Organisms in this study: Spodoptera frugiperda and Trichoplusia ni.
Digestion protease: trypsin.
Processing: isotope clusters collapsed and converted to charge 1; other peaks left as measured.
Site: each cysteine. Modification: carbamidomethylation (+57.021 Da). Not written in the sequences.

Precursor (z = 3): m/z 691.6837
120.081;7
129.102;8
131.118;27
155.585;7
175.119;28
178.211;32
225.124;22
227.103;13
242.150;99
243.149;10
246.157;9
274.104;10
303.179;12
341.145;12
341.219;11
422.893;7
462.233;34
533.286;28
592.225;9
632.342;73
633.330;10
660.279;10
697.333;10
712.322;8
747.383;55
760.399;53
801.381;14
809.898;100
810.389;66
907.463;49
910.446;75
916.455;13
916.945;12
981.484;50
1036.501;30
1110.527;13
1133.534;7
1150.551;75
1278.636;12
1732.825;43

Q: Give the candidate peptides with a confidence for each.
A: LQVNPENKNEFQGLSAER
ID confidence: high, 99%
Other contenders: nothing close

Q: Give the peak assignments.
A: F immonium 120.081; y1 175.119; b2-NH3 225.124; internal PE 227.103; b2 242.150; internal NPE 341.145; b3 341.219; y4 462.233; y6 632.342; internal PENKNE 712.322; y7 760.399; y14-NH3++ 801.381; y14++ 809.898; y8 907.463; y16++ 916.455; y9 1036.501; y10-NH3 1133.534; y10 1150.551; y11 1278.636; y15 1732.825